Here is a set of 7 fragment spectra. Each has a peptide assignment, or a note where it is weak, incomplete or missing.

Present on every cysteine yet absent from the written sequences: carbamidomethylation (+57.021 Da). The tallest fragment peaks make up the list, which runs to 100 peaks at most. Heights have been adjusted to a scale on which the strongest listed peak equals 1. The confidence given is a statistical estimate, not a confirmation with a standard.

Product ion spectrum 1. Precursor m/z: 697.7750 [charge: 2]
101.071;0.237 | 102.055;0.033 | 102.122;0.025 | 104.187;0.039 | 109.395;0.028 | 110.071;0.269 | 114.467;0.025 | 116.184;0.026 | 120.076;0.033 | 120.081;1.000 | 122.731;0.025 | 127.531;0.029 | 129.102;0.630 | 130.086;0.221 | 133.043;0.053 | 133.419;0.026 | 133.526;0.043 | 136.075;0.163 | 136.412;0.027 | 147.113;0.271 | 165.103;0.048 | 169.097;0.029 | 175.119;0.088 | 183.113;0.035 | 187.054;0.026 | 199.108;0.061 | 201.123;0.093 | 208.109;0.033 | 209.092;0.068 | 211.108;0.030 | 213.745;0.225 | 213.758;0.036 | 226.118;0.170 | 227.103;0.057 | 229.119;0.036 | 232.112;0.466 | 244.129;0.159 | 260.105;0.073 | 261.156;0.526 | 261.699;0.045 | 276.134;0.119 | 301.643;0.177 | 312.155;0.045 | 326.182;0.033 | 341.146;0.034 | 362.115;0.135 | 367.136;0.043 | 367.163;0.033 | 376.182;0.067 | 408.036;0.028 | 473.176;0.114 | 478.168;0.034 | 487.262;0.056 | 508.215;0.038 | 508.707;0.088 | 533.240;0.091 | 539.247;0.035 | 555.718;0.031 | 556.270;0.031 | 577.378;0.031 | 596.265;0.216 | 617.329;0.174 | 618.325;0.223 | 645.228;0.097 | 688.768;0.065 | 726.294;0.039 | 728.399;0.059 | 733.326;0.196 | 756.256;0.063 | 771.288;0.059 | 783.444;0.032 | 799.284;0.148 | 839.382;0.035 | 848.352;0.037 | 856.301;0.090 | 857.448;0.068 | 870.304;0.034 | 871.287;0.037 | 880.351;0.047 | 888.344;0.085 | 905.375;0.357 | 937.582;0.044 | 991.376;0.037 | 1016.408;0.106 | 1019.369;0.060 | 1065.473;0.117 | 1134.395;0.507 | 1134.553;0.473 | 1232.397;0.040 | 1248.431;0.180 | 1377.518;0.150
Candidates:
1) CAFQ[Ammonia-loss]GDHGYDNK [70%]
2) anything else [30%]
Ions assigned:
120.081 → immonium F
129.102 → y1-H2O
261.156 → y2
1134.395 → b10
905.375 → y8
147.113 → y1
110.071 → immonium H
130.086 → y1-NH3
596.265 → y5
733.326 → y6
1248.431 → b11
136.075 → immonium Y
244.129 → y2-NH3
799.284 → b7
473.176 → internal DHGY
1016.408 → y9
856.301 → b8
508.707 → y9++
888.344 → y8-NH3
376.182 → y3
688.768 → precursor-H2O++
1019.369 → b9
771.288 → a7
133.043 → a1
367.136 → internal GDHG
848.352 → y7
991.376 → a9
539.247 → y4
367.163 → y6++

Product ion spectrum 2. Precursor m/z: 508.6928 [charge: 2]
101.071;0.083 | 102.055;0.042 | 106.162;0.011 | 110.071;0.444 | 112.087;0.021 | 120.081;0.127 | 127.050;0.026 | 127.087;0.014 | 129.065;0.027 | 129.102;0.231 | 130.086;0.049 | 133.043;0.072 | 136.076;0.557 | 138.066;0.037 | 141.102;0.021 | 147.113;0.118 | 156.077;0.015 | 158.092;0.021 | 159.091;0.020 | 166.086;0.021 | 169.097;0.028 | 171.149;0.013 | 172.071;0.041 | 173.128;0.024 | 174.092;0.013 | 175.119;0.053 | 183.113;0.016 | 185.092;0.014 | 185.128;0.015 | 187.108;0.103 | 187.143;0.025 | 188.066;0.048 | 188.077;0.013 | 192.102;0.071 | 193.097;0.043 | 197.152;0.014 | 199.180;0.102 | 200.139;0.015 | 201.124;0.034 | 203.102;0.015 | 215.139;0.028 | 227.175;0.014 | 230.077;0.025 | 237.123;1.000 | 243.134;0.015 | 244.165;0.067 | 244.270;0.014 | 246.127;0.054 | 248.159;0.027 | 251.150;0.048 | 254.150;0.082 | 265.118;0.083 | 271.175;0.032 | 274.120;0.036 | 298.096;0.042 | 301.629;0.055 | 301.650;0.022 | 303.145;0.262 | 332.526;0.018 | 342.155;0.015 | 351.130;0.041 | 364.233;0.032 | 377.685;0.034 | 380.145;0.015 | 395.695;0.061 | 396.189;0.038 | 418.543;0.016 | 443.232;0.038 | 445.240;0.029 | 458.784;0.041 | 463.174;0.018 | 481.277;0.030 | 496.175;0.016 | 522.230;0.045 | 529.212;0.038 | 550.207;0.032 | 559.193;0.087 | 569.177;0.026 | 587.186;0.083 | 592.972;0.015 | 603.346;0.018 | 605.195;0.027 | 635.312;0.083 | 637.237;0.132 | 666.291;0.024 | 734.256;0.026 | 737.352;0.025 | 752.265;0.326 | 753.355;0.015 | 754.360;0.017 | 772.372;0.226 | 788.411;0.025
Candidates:
1) TYDSSCHF [99%]
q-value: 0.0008
Ions assigned:
237.123 → a2
136.076 → immonium Y
110.071 → immonium H
752.265 → y6
303.145 → y2
637.237 → y5
120.081 → immonium F
265.118 → b2
133.043 → immonium C(cam)
298.096 → internal CH
550.207 → y4
734.256 → y6-H2O
166.086 → y1
463.174 → y3
380.145 → b3

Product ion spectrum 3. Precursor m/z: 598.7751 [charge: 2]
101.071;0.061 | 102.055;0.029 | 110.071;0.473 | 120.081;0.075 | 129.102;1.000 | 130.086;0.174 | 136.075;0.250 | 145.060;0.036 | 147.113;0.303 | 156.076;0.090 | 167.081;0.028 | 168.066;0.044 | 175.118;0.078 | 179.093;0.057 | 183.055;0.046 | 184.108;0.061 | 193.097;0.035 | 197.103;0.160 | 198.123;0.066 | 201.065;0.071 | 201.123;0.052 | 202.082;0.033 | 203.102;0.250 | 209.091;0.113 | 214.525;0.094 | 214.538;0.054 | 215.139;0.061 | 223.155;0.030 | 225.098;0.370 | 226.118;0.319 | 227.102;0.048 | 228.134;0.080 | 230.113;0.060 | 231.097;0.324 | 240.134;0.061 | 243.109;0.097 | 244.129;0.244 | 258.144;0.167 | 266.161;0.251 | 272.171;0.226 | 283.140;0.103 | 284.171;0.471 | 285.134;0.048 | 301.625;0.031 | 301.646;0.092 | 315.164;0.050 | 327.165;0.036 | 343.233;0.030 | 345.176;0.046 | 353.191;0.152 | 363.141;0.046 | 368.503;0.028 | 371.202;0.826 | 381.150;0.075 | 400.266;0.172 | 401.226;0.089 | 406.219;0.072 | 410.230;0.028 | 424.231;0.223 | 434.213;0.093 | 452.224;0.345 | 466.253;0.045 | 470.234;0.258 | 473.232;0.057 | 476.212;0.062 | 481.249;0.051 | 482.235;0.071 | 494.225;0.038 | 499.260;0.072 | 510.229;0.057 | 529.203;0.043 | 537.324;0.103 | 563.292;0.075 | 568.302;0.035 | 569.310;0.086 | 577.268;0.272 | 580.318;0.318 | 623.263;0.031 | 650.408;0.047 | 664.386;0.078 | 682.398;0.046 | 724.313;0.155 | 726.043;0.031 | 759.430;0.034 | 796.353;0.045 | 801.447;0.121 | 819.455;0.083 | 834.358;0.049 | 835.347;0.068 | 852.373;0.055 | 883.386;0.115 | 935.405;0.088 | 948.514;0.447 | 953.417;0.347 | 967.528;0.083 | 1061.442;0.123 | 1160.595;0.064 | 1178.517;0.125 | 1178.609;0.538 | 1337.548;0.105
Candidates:
1) DKTQTEW[Dioxidation]EK [90%]
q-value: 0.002
Ions assigned:
129.102 → y1-H2O
953.417 → y7
226.118 → b2-H2O
147.113 → y1
244.129 → b2
130.086 → y1-NH3
258.144 → y2-H2O
724.313 → y5
935.405 → y7-H2O
835.347 → y6-NH3
476.212 → y3-H2O
101.071 → immonium Q
473.232 → b4
852.373 → y6
834.358 → y6-H2O
227.102 → b2-NH3
345.176 → b3
494.225 → y3
327.165 → b3-H2O
623.263 → y4
102.055 → immonium E

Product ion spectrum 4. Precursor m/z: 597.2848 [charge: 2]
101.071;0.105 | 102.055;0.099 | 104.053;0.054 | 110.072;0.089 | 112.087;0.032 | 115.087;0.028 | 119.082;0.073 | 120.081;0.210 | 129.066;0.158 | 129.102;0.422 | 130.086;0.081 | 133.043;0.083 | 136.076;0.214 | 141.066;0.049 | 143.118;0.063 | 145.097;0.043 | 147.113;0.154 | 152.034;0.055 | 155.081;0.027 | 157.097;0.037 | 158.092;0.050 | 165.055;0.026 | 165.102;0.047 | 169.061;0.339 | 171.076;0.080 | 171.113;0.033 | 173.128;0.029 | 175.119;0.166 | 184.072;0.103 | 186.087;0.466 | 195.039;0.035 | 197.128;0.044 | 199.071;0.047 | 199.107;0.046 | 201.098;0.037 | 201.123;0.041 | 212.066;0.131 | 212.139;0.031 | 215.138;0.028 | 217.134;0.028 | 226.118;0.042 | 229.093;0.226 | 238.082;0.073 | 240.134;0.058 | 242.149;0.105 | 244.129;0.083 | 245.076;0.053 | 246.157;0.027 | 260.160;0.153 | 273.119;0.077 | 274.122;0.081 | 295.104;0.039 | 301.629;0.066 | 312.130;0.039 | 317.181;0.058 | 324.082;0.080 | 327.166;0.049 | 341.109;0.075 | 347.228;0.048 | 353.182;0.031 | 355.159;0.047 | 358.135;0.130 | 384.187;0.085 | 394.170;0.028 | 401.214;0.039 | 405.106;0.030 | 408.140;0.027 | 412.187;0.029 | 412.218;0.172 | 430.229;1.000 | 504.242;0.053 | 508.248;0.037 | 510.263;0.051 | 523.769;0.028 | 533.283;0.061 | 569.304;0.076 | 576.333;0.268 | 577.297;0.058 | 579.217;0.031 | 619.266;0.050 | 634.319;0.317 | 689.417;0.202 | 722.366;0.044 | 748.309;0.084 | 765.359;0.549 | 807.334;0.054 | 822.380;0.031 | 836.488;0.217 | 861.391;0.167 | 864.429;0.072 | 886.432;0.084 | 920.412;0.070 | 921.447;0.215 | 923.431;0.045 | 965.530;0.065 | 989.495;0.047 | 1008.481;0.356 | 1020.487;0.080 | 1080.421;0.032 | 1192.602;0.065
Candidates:
1) GQSGVMGFP[Oxidation]GP[Oxidation]K [75%]
2) anything else [25%]
Ions assigned:
430.229 → y4
765.359 → y7
186.087 → b2
129.102 → y1-H2O
1008.481 → y10
169.061 → b2-NH3
634.319 → y6
921.447 → y9
120.081 → immonium F
412.218 → y4-H2O
147.113 → y1
260.160 → y2
242.149 → y2-H2O
101.071 → immonium Q
244.129 → internal SGV
130.086 → y1-NH3
171.076 → internal P[Oxidation]G
273.119 → b3
864.429 → y8
577.297 → y5
317.181 → y3
104.053 → immonium M
158.092 → a2
226.118 → internal SGV-H2O
312.130 → b4-H2O
157.097 → internal GV
412.187 → b5-NH3

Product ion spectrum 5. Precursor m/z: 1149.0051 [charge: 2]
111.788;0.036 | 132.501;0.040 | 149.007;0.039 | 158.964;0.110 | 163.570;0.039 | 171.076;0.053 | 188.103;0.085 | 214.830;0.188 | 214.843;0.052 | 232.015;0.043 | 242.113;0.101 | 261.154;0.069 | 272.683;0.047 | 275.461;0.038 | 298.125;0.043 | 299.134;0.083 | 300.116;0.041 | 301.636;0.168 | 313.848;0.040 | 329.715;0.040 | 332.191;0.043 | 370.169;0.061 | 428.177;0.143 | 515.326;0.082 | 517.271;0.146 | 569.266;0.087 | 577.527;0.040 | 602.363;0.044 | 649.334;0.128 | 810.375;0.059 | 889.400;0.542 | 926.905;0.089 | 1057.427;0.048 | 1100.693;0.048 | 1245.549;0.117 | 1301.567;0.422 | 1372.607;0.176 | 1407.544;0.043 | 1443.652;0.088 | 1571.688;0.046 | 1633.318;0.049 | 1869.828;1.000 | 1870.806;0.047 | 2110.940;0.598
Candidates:
1) GEP[Oxidation]GAP[Oxidation]GQAGAAGPSGNP[Oxidation]GSDGQAGGK [40%]
2) anything else [60%]
Ions assigned:
1869.828 → y22
2110.940 → y25
889.400 → y10
1301.567 → y15
1372.607 → y16
517.271 → y6
428.177 → b5
242.113 → internal P[Oxidation]GA
926.905 → y22-NH3++
1443.652 → y17
299.134 → internal P[Oxidation]GQ
261.154 → y3
370.169 → internal AP[Oxidation]GQ
171.076 → internal P[Oxidation]G
1571.688 → y19
332.191 → y4
300.116 → b3

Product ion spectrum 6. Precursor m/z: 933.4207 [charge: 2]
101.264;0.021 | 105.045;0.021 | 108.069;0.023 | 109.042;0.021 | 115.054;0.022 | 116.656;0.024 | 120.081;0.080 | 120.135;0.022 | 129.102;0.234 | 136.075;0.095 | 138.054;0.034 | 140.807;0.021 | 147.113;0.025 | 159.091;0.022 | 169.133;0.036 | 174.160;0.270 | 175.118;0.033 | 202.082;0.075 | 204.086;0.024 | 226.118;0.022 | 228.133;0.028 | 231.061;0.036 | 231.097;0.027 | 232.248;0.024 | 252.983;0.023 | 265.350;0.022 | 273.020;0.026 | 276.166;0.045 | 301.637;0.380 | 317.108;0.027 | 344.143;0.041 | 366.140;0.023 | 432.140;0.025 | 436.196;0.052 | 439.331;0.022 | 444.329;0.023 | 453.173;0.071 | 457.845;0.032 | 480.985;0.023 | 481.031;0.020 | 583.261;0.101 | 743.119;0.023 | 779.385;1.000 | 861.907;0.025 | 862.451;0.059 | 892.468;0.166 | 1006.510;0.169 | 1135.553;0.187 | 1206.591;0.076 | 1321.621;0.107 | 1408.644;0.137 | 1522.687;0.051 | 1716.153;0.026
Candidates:
1) DDINSDAENLPVFCTR [99%]
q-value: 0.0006
Ions assigned:
779.385 → y6
1135.553 → y9
1006.510 → y8
892.468 → y7
1408.644 → y12
1321.621 → y11
583.261 → y4
120.081 → immonium F
1206.591 → y10
202.082 → internal NS
436.196 → y3
1522.687 → y13
276.166 → y2
344.143 → b3
231.061 → b2
175.118 → y1
228.133 → internal IN
317.108 → internal NSD

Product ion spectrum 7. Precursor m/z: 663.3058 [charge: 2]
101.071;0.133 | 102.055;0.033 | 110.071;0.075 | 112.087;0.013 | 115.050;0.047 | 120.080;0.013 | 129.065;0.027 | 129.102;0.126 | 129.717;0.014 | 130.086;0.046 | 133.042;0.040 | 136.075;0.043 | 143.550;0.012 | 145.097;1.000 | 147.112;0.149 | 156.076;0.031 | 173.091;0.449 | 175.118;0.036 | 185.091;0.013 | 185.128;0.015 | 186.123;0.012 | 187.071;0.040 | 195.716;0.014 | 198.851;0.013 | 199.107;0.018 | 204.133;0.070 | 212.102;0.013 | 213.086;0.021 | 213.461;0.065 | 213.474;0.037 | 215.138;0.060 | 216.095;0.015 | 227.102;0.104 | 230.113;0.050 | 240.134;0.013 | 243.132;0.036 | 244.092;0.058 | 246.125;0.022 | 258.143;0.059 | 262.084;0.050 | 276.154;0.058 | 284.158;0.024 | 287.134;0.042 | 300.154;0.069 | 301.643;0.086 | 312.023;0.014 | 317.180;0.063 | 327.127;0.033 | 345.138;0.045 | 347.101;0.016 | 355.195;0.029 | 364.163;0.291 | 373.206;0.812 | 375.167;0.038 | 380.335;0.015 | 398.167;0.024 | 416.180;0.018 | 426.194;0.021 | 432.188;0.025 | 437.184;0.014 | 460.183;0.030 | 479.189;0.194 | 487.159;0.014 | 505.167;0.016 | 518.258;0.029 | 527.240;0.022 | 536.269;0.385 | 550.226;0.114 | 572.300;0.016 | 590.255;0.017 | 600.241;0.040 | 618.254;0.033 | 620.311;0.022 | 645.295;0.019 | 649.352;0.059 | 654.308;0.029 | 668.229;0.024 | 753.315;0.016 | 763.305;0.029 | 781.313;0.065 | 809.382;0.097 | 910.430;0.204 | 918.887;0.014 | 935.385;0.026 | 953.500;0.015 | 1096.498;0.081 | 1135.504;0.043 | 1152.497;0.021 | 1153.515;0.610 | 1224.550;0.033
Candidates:
1) TAGGETCIYPEK [99%]
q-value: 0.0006
Ions assigned:
145.097 → a2
373.206 → y3
1153.515 → y10
173.091 → b2
536.269 → y4
910.430 → y7
147.112 → y1
101.071 → internal AG-CO
129.102 → y1-H2O
227.102 → internal PE
809.382 → y6
1096.498 → y9
649.352 → y5
258.143 → y2-H2O
244.092 → internal GGE
276.154 → y2
230.113 → b3
262.084 → internal TC
115.050 → internal GG
130.086 → y1-NH3
345.138 → internal GGET
1135.504 → y10-H2O
136.075 → immonium Y
287.134 → b4
187.071 → internal GE
133.042 → immonium C(cam)
375.167 → internal TCI
1224.550 → y11
102.055 → immonium E
355.195 → y3-H2O
518.258 → y4-H2O
129.065 → internal AG
935.385 → b9-H2O
398.167 → b5-H2O
199.107 → internal PE-CO
416.180 → b5
437.184 → internal CIY
212.102 → b3-H2O

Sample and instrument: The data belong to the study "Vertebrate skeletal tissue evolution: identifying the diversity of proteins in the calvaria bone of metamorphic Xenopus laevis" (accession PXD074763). The biological source of the sample is Xenopus laevis. The sample was digested using trypsin. Measured on Q Exactive HF-X. Note that fragments of known charge are reported as if singly charged.